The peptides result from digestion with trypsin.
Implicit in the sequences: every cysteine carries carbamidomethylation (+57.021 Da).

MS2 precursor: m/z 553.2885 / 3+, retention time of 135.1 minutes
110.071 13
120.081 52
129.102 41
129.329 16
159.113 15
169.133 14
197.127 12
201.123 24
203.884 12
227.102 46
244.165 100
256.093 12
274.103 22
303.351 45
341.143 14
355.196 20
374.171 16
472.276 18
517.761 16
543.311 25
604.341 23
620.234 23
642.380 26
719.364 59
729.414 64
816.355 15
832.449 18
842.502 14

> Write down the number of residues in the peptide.
Residue count: 15.

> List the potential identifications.
* MEFPDPVISVAVEPK (secure)

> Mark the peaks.
120.08 = Imm-F, 129.10 = y1-H2O, 169.13 = int. PV-CO, 197.13 = int. PV, 201.12 = int. IS, 227.10 = int. EP, 244.17 = y2, 355.20 = y3-H2O, 374.17 = int. EFP, 472.28 = y4, 543.31 = y5, 620.23 = b5, 642.38 = y6, 729.41 = y7, 816.36 = b7, 842.50 = y8

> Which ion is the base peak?
Ion: y2. m/z: 244.165. Corresponds to the last 2 residues (PK), charge 1+.

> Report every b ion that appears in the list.
b5 and b7.